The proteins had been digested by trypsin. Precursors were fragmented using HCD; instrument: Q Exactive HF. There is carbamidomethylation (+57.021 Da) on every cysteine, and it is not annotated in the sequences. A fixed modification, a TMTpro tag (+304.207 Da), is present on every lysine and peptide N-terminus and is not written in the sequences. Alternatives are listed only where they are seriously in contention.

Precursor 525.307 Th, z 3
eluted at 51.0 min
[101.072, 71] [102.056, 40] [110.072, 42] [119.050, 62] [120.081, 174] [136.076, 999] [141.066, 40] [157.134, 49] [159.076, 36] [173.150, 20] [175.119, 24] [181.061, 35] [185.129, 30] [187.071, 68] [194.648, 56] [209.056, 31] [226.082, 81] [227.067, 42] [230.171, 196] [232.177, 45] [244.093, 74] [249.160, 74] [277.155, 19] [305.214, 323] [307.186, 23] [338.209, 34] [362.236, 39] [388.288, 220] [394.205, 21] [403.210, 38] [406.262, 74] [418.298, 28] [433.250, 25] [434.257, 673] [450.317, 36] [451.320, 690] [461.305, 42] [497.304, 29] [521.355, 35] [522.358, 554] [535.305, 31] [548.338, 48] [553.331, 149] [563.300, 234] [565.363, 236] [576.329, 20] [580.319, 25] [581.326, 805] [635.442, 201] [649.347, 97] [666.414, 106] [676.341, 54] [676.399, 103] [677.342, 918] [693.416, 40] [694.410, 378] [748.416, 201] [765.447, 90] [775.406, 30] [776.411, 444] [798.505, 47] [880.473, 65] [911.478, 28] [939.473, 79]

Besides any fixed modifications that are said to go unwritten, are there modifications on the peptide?
No, nothing to report.

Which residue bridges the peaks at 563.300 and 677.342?
The two peaks differ by 114.042; this matches asparagine (N), residue mass 114.043.

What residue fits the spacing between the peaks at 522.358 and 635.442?
A difference of 113.084 is observed; it matches leucine or isoleucine (L/I), residue mass 113.084.

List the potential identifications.
EENVYLAK - 99%

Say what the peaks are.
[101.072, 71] [?] [102.056, 40] [imm(E)] [110.072, 42] [?] [119.050, 62] [?] [120.081, 174] [?] [136.076, 999] [imm(Y)] [141.066, 40] [?] [157.134, 49] [internal-LA-28] [159.076, 36] [?] [173.150, 20] [?] [175.119, 24] [?] [181.061, 35] [?] [185.129, 30] [internal-LA] [187.071, 68] [?] [194.648, 56] [?] [209.056, 31] [?] [226.082, 81] [internal-EN-18] [227.067, 42] [?] [230.171, 196] [?] [232.177, 45] [?] [244.093, 74] [internal-EN] [249.160, 74] [internal-YL-28] [277.155, 19] [internal-YL] [305.214, 323] [intact tag] [307.186, 23] [?] [338.209, 34] [?] [362.236, 39] [?] [388.288, 220] [?] [394.205, 21] [?] [403.210, 38] [?] [406.262, 74] [a1] [418.298, 28] [?] [433.250, 25] [?] [434.257, 673] [b1] [450.317, 36] [?] [451.320, 690] [y1] [461.305, 42] [?] [497.304, 29] [?] [521.355, 35] [?] [522.358, 554] [y2] [535.305, 31] [a2] [548.338, 48] [?] [553.331, 149] [?] [563.300, 234] [b2] [565.363, 236] [?] [576.329, 20] [?] [580.319, 25] [?] [581.326, 805] [?] [635.442, 201] [y3] [649.347, 97] [a3] [666.414, 106] [?] [676.341, 54] [?] [676.399, 103] [?] [677.342, 918] [b3] [693.416, 40] [?] [694.410, 378] [?] [748.416, 201] [a4] [765.447, 90] [?] [775.406, 30] [?] [776.411, 444] [b4] [798.505, 47] [y4] [880.473, 65] [?] [911.478, 28] [a5] [939.473, 79] [b5]

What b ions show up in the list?
b1, b2, b3, b4 and b5.

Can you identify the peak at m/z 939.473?
m/z 939.473 is assigned as b5, that is, the first 5 residues (EENVY), charge 1+.

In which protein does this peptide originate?
14-3-3-like protein GF14 nu (GRF7, Q96300), residues 6 to 13 (shared; other genes: 3).